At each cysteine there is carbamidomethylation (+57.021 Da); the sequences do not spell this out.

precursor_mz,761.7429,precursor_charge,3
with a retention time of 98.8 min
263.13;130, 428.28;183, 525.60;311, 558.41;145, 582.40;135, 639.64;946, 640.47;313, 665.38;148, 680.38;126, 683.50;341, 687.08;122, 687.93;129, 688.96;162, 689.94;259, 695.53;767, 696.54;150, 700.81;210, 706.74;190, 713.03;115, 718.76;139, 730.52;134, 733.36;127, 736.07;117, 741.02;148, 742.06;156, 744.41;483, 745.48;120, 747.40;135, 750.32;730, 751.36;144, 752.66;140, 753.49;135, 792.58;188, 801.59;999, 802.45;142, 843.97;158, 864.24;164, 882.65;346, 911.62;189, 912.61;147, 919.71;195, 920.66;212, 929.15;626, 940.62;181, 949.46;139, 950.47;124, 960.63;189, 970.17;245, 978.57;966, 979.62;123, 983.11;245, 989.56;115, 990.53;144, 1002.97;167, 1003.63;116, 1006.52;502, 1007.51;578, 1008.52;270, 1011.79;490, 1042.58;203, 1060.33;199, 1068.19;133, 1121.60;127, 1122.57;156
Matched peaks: 263.13 y2, 1006.52 y9, 1121.60 y10, 736.07 y13++, 864.24 y16++, 428.28 b4, 525.60 b10++, 639.64 b12++, 687.93 b13++, 989.56 y9-NH3
Peptide call: SLKVEAANVHIDPKFISNGPF 0.99
Chemical formula: C105H163N27O30; Monoisotopic mass: 2282.2059 Da; Intensity explained: 17%; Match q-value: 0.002; Taxon: Homo sapiens; Order taken from the database: S1-V4, A6-N8, V9-H10, K14-G19, P20-F21

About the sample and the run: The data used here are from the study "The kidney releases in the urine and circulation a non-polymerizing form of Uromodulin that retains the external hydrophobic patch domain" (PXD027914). The sample originates from Homo sapiens. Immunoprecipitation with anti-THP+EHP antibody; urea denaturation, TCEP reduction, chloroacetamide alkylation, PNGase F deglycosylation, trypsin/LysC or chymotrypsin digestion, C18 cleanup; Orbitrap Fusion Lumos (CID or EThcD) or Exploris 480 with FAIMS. Digest: chymotrypsin. Tandem mass spectra were obtained by CID. Fragment masses are of low resolution, good to about 0.5 m/z.